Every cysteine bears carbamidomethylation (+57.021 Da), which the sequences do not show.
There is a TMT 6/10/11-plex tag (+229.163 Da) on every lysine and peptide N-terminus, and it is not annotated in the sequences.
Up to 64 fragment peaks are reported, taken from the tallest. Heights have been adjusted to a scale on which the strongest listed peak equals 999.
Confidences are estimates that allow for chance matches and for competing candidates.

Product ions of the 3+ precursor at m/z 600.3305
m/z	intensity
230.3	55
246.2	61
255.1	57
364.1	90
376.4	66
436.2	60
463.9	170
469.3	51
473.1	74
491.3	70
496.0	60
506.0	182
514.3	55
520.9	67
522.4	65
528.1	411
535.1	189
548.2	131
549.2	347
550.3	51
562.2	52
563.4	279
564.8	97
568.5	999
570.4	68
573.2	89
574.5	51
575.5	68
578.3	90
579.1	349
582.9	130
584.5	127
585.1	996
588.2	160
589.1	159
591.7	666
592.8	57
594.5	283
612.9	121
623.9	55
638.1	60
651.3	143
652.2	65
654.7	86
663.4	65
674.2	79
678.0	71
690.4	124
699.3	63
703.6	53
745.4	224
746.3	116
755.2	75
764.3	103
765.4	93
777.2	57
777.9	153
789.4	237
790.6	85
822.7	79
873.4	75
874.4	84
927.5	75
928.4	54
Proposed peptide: FNQAVHQAVTVEAR, 0.99
Molecular formula: C76[13C]4H128N23[15N]O23; Precursor mass error: +0.4 ppm; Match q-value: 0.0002; Residues whose order the peaks leave open: F1-N2, Q3-A4, V11-E12, A13-R14
Labelled peaks:
- y2, 246.2
- b6^2, 463.9
- b2, 491.3
- y9^2, 506.0
- b7^2, 528.1
- b8^2, 563.4
- y5, 575.5
- prec-H2O^3, 594.5
- b9^2, 612.9
- b10^2, 663.4
- b4, 690.4
- y7, 745.4
- y7 M+1, 746.3
- b12^2, 777.9
- b5, 789.4
- b5 M+1, 790.6
- y8, 873.4

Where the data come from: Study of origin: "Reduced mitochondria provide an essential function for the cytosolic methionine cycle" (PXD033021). The sample was sourced from Paratrimastix pyriformis. Experimental condition: material: cells; tmt channels: differential centrifugation subcellular fractions (LOPIT). Enzymatic digestion was performed using trypsin. Which instrument and fragmentation? Orbitrap Fusion and CID. Fragment m/z values are accurate only to about 0.5.